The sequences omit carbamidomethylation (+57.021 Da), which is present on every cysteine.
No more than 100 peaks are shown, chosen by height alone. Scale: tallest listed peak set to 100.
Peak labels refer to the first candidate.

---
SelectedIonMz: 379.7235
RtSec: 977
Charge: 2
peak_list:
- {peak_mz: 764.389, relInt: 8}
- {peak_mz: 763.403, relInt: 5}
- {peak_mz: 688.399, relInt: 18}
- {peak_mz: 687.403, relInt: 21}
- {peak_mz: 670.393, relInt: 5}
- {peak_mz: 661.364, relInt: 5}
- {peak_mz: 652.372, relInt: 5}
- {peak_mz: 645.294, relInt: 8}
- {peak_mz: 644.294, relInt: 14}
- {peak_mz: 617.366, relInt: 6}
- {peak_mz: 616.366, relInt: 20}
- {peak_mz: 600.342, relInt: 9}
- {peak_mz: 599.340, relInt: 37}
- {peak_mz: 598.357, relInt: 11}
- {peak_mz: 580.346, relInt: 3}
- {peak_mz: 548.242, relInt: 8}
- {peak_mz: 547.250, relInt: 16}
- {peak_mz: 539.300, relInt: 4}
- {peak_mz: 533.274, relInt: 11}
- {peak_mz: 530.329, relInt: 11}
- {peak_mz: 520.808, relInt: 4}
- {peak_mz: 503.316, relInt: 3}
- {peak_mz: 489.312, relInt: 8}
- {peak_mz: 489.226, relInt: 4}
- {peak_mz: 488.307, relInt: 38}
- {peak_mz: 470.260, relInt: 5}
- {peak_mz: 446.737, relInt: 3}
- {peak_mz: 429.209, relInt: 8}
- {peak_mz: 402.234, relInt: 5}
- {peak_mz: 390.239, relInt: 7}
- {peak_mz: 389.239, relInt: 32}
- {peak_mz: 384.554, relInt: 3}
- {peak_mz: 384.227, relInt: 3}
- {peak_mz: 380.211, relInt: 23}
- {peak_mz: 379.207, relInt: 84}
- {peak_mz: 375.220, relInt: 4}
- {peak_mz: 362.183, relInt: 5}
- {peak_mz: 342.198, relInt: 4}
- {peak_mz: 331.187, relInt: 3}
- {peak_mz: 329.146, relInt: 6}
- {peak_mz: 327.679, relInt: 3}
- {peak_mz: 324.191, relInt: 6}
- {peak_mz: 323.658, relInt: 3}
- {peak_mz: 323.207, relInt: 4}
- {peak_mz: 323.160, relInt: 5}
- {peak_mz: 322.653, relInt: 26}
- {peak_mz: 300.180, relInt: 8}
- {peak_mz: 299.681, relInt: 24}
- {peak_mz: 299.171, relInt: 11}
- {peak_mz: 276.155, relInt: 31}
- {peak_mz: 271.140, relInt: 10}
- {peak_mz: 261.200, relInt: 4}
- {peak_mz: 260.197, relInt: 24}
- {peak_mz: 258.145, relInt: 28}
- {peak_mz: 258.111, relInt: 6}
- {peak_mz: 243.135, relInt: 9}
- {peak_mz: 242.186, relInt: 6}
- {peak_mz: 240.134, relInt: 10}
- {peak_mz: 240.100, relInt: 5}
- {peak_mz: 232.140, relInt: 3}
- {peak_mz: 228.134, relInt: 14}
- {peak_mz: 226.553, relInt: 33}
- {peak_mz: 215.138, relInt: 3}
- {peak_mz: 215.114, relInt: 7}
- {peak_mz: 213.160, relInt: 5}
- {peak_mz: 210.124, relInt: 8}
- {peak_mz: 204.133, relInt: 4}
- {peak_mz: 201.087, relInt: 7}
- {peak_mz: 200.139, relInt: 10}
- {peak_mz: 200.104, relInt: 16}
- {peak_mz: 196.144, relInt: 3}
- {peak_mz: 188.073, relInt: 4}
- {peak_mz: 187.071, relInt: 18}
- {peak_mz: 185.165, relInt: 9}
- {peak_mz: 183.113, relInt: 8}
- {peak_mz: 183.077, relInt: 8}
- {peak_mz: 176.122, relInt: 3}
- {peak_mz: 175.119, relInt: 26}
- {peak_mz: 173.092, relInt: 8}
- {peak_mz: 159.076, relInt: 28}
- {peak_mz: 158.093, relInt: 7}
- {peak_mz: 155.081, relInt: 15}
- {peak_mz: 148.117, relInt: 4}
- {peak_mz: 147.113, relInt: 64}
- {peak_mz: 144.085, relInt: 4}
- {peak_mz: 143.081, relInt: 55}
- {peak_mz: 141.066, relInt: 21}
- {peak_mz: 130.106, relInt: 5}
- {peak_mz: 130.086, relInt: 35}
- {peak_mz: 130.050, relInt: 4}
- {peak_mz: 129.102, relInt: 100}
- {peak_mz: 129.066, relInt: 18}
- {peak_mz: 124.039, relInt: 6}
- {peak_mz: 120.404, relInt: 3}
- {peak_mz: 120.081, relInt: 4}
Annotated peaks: y1 (147.113), y2 (276.155), y3 (389.239), y4 (488.307), y5 (616.366), y6 (687.403), b2 (143.081), b3 (271.140), y1-H2O (129.102), y1-NH3 (130.086), y2-H2O (258.145), y5-H2O (598.357), y5-NH3 (599.340), y5-H2O 2+ (299.681), int AQV (299.171), int QVIE (470.260), y1-H2O 13C (130.106), b2 13C (144.085), y1 13C (148.117), y5-H2O 2+ 13C (300.180), y3 13C (390.239), y4 13C (489.312), y5-NH3 13C (600.342), y5 13C (617.366)
Call: AAQVIEK
Assignment confidence: 99%
PTMs: none | Elemental formula: C33H59N9O11 | Precursor error: -1.3 ppm | Bonds covered: 6 of 6 | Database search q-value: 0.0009 | Protein's organism: Fervidobacterium pennivorans | Order not fixed by the main ion series: none

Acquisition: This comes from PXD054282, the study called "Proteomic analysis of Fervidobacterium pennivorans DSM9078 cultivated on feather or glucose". Organism: Fervidobacterium pennivorans DSM 9078. Recorded for this sample: strain: DSM 9078; genome: CP003260. Protease used: trypsin. Note that the instrument was Orbitrap Exploris 480.